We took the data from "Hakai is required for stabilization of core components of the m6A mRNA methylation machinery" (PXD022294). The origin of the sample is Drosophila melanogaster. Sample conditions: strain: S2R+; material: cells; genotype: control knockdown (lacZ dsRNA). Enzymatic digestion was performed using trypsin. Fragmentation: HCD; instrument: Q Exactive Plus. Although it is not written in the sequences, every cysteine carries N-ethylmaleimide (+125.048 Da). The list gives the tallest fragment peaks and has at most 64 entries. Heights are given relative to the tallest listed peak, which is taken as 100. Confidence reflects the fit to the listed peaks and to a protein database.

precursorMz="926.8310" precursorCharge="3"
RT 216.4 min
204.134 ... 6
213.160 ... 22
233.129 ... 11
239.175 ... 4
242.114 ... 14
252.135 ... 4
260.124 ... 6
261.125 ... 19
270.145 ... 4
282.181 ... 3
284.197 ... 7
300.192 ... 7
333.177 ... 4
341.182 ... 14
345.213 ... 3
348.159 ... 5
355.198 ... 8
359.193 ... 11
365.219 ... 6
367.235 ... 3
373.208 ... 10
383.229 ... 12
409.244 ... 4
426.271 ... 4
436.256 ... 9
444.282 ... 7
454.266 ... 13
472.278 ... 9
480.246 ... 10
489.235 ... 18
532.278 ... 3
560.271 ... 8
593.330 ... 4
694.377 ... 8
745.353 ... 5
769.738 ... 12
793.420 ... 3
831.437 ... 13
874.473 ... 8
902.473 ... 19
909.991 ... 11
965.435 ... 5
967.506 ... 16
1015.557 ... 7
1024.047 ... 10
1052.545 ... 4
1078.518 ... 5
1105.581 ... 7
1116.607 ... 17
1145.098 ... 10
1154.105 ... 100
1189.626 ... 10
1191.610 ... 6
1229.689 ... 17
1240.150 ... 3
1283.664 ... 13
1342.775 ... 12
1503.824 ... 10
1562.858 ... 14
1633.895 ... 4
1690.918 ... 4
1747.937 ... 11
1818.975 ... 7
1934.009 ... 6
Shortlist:
1. IVSTAPYLDAGGAGYIITIAHTIFEGK 0.99
Mods: none; Formula: C129H200N30O38; Calculated monoisotopic mass: 2777.4640 Da; Precursor mass error: +2.6 ppm; Share of listed intensity explained: 80%; Cleavages seen: 23 of 26; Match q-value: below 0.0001; Protein match: VWFA and cache domain-containing protein CG16868 (CG16868, Q5BI42); Neutral mass: 2777.471 Da; Residues the ladder does not order: I1-V2, G14-Y15, G26-K27
Annotation:
204.134 ... 6 [y2+]
213.160 ... 22 [b2+]
233.129 ... 11 [PY-CO internal]
239.175 ... 4 [n/a]
242.114 ... 14 [STA-H2O internal]
252.135 ... 4 [TAP-H2O internal]
260.124 ... 6 [STA internal]
261.125 ... 19 [PY internal]
270.145 ... 4 [TAP internal]
282.181 ... 3 [b3-H2O+]
284.197 ... 7 [n/a]
300.192 ... 7 [b3+]
333.177 ... 4 [y3+]
341.182 ... 14 [n/a]
345.213 ... 3 [n/a]
348.159 ... 5 [n/a]
355.198 ... 8 [n/a]
359.193 ... 11 [VSTA internal]
365.219 ... 6 [n/a]
367.235 ... 3 [n/a]
373.208 ... 10 [n/a]
383.229 ... 12 [b4-H2O+]
409.244 ... 4 [n/a]
426.271 ... 4 [n/a]
436.256 ... 9 [n/a]
444.282 ... 7 [a5+]
454.266 ... 13 [b5-H2O+]
472.278 ... 9 [b5+]
480.246 ... 10 [y4+]
489.235 ... 18 [PYLD internal]
532.278 ... 3 [n/a]
560.271 ... 8 [PYLDA internal]
593.330 ... 4 [y5+]
694.377 ... 8 [y6+]
745.353 ... 5 [n/a]
769.738 ... 12 [n/a]
793.420 ... 3 [n/a]
831.437 ... 13 [y7+]
874.473 ... 8 [y17++]
902.473 ... 19 [y8+]
909.991 ... 11 [y18++]
965.435 ... 5 [n/a]
967.506 ... 16 [y19++]
1015.557 ... 7 [y9+]
1024.047 ... 10 [y20++]
1052.545 ... 4 [n/a]
1078.518 ... 5 [n/a]
1105.581 ... 7 [y21++]
1116.607 ... 17 [y10+]
1145.098 ... 10 [y22-H2O++]
1154.105 ... 100 [y22++]
1189.626 ... 10 [y23++]
1191.610 ... 6 [n/a]
1229.689 ... 17 [y11+]
1240.150 ... 3 [y24++]
1283.664 ... 13 [y25++]
1342.775 ... 12 [y12+]
1503.824 ... 10 [n/a]
1562.858 ... 14 [y14+]
1633.895 ... 4 [y15+]
1690.918 ... 4 [y16+]
1747.937 ... 11 [y17+]
1818.975 ... 7 [y18+]
1934.009 ... 6 [y19+]